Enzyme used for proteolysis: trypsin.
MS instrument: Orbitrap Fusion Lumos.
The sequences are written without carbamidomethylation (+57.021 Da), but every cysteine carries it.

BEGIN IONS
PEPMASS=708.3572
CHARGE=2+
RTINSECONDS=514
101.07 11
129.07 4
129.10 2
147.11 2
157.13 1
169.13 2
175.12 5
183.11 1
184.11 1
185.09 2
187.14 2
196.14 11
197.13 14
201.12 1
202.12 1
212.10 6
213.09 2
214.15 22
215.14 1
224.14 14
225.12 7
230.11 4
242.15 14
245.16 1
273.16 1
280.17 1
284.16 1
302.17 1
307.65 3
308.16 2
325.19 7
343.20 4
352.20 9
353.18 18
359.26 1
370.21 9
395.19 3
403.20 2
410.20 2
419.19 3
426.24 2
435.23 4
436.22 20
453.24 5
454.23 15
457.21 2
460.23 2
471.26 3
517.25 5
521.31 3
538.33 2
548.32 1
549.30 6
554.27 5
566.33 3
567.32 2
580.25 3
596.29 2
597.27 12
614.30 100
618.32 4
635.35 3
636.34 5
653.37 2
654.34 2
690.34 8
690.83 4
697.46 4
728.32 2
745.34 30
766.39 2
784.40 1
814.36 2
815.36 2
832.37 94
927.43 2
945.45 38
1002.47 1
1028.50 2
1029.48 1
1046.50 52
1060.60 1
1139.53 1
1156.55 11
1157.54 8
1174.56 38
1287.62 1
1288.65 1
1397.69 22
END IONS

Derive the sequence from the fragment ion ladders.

The uncharged mass of the precursor at m/z 708.3572 (2+) is 1414.700 Da.

y ions in order from the C-terminus, measured from water plus a proton (19.018):
y1 175.12: +156.10 = R
y 403.20: +228.08 = possibly M + P, or N + N
y 460.23: +57.03 = G
y 517.25: +57.02 = G
y 614.30: +97.05 = P
y 745.34: +131.04 = M
y 832.37: +87.03 = S
y 945.45: +113.08 = L/I
y 1046.50: +101.05 = T
y 1174.56: +128.06 = Q
Intact peptide (MH+) less the final y ion: 241.15 = possibly L/I + Q

From the N-terminus, the b series, with one proton (1.007) as its origin:
b2 242.15: +241.14 = possibly L/I + Q
b3 370.21: +128.06 = Q
b4 471.26: +101.05 = T

So far the sequence reads [241.14 Da]QTLSMPGG[228.08 Da]R, with masses in place of the unread parts. L = Leu or Ile.

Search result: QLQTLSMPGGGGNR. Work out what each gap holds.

241.14 = QL (calculated 241.143)
228.08 = GGN (calculated 228.086)
Whole peptide: calculated 1414.699 Da, measured 1414.700.

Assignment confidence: very high, 99%
Peak identities: 101.07 [a1] | 175.12 [y1] | 183.11 [internal LS-H2O] | 187.14 [internal TL-CO] | 197.13 [internal TL-H2O] | 201.12 [internal LS] | 202.12 [internal QT-CO] | 212.10 [internal PGG] | 214.15 [a2] | 215.14 [internal TL] | 224.14 [b2-H2O] | 225.12 [b2-NH3] | 230.11 [internal QT] | 242.15 [b2] | 284.16 [internal TLS-H2O] | 302.17 [internal TLS] | 307.65 [y7^2] | 325.19 [internal LQT-H2O] | 343.20 [internal LQT] | 352.20 [b3-H2O] | 353.18 [b3-NH3] | 370.21 [b3] | 403.20 [y4] | 453.24 [b4-H2O] | 454.23 [b4-NH3] | 460.23 [y5] | 471.26 [b4] | 517.25 [y6] | 566.33 [b5-H2O] | 597.27 [y7-NH3] | 614.30 [y7] | 654.34 [b6-NH3] | 745.34 [y8] | 784.40 [b7-H2O] | 814.36 [y9-H2O] | 832.37 [y9] | 945.45 [y10] | 1028.50 [y11-H2O] | 1029.48 [y11-NH3] | 1046.50 [y11] | 1156.55 [y12-H2O] | 1157.54 [y12-NH3] | 1174.56 [y12]